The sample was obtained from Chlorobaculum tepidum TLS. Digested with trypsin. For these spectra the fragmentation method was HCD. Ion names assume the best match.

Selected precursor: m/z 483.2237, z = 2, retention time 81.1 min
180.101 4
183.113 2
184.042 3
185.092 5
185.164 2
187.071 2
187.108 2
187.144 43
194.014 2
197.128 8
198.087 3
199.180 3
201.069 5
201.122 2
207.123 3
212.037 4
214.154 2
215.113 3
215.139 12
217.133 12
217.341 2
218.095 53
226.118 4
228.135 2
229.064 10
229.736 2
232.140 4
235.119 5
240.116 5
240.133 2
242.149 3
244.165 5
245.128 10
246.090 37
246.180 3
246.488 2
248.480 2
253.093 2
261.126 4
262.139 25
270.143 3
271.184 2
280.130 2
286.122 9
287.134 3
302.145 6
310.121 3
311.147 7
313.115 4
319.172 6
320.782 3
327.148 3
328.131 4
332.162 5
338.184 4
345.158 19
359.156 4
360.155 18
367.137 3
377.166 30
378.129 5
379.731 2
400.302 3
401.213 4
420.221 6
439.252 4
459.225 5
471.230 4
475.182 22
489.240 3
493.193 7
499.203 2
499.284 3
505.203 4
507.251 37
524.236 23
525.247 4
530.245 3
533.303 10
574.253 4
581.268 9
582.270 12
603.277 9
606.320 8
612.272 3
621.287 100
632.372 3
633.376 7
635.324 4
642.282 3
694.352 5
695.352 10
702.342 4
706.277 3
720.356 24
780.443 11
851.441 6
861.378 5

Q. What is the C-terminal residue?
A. Lysine, K.

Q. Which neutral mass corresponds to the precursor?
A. In daltons, 964.433, from (m/z − 1.00728) × 2.

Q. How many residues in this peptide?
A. It contains 8 residues.

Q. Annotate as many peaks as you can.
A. 262.14 is y2+, 377.17 is y3+, 524.24 is y4+, 621.29 is y5+, 311.15 is y5++, 720.36 is y6+, 246.09 is b2+, 345.16 is b3+, 359.16 is y3-H2O+, 603.28 is y5-H2O+, 302.15 is y5-H2O++, 702.34 is y6-H2O+, 229.06 is b2-NH3+, 327.15 is b3-H2O+, 328.13 is b3-NH3+, 218.10 is a2+, 197.13 is internal-VP, 217.13 is internal-PF-CO, 245.13 is internal-PF, 360.16 is internal-PFD, 378.13 is internal-FDD, 459.23 is internal-VPFD, 475.18 is internal-PFDD

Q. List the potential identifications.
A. NMVPFDDK (0.99)

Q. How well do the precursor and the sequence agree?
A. The deviation from the calculated m/z of 483.2235 is +0.4 ppm.

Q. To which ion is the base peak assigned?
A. That peak, m/z 621.287, is y5+: the last 5 residues (PFDDK), charge 1+.

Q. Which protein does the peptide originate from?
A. Serine hydroxymethyltransferase (glyA, Q8KC36), residues 362 to 369.

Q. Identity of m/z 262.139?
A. m/z 262.139: y2+, the last 2 residues (DK), charge 1+.